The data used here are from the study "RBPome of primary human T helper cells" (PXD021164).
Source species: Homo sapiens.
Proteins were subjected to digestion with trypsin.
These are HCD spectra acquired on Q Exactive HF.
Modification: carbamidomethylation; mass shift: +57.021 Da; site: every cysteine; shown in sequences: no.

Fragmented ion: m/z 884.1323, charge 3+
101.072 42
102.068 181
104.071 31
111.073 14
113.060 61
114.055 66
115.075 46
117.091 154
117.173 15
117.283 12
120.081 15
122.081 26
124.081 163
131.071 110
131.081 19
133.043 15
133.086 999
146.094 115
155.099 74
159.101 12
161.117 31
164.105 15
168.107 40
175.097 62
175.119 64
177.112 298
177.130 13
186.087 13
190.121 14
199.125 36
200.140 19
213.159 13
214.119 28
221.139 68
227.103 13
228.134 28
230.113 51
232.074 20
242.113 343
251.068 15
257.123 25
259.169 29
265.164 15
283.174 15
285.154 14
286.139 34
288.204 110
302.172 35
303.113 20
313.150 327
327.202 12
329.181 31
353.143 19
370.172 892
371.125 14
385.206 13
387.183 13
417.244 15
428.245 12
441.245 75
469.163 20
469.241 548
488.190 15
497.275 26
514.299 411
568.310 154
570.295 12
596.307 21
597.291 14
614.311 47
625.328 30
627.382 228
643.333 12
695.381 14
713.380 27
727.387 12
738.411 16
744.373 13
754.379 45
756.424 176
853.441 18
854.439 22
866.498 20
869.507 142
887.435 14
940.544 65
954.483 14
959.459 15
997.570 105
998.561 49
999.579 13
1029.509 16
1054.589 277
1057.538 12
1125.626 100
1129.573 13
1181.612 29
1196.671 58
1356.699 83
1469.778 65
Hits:
1. (ac)-AQAGVVGEVTQVLCAAGGALELPELR (99%)
Formula: C114H192N32O38S | Theoretical neutral mass: 2649.3796 Da | Explained intensity: 61% | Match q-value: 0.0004 | From protein: Protein mono-ADP-ribosyltransferase PARP12 (PARP12, Q9H0J9) | Organism: Homo sapiens | Neutral mass: 2649.375 Da
Peak annotations: imm Q = 101.072; b1 = 114.055; imm C(cam) = 133.043; y1 = 175.119; int. AGG = 186.087; int. QV-28 = 200.140; int. VL = 213.159; a2 = 214.119; int. PE = 227.103; int. QV = 228.134; int. TQ = 230.113; int. CA = 232.074; b2 = 242.113; int. QAG = 257.123; a3 = 285.154; int. VGE = 286.139; y2 = 288.204; int. CAA = 303.113; b3 = 313.150; int. AGVV = 327.202; int. VTQ = 329.181; b4-17 = 353.143; b4 = 370.172; int. VVGE = 385.206; y3 = 417.244; a5 = 441.245; b5 = 469.241; y4-17 = 497.275; y4 = 514.299; b6 = 568.310; b7 = 625.328; y5 = 627.382; y6-18 = 738.411; b8 = 754.379; y6 = 756.424; b9 = 853.441; y7 = 869.507; y8 = 940.544; b10 = 954.483; y9 = 997.570; y10 = 1054.589; y11 = 1125.626; b12 = 1181.612; y12 = 1196.671; y13 = 1356.699; y14 = 1469.778